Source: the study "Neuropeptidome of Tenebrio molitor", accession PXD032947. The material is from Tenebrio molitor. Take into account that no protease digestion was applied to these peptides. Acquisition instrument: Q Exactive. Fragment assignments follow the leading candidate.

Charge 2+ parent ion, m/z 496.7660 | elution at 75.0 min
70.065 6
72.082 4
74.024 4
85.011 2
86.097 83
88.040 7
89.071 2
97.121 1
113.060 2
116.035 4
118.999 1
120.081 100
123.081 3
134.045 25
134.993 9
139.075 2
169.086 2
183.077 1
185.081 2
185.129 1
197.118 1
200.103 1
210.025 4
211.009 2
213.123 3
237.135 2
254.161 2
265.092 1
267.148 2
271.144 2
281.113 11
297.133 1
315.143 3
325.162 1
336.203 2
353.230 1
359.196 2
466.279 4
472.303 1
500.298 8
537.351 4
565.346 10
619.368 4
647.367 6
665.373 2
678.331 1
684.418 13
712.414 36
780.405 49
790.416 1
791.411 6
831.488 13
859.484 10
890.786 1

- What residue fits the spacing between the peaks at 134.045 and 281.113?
  For a gap of 147.068, the match is phenylalanine (F), with residue mass 147.068.

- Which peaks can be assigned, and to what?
  134.045 → y1
281.113 → y2
780.405 → y6
213.123 → b2
466.279 → b4
565.346 → b5
712.414 → b6
859.484 → b7
116.035 → y1-H2O
185.129 → a2
537.351 → a5
684.418 → a6
831.488 → a7
254.161 → internal PR
353.230 → internal PRV
500.298 → internal PRVF
647.367 → internal PRVFF
70.065 → Imm-P
72.082 → Imm-V
86.097 → Imm-L/I
88.040 → Imm-D
120.081 → Imm-F

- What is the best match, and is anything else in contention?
  (+42.01)-GLPRVFFD
Confidence: high

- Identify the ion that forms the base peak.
  The annotation at m/z 120.081 is Imm-F, which stands for the immonium ion of phenylalanine.

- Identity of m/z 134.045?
  The peak at m/z 134.045 belongs to y1, i.e. the last residue (D), charge 1+.